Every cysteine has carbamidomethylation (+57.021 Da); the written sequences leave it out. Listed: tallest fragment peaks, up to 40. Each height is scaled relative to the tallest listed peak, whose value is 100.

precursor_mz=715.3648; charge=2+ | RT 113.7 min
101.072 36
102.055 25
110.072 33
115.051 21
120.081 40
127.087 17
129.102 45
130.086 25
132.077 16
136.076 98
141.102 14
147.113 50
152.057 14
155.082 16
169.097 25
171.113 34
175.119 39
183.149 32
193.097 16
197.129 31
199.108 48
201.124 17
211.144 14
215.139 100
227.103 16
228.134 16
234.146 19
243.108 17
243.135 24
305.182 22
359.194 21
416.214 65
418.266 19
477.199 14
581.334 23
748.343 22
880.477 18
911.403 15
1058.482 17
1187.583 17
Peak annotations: y1 at 147.113, y2 at 234.146, y3 at 305.182, y4 at 418.266, y5 at 581.334, y8 at 880.477, y11 at 1187.583, b2 at 243.135, y1-H2O at 129.102, y1-NH3 at 130.086, a1 at 102.055, a2 at 215.139, imm(Y) at 136.076
Possible peptides:
- ELSGYDAIYLASK - very high
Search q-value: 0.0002
Protein match: Alpha-2-macroglobulin RAP C-terminal domain-containing protein (5N226, G5EF26)
Position in protein: 52-64

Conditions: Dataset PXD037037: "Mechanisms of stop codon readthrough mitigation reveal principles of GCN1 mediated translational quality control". The study covers Caenorhabditis elegans and Homo sapiens. Digested with trypsin. These are HCD spectra acquired on Q Exactive HF.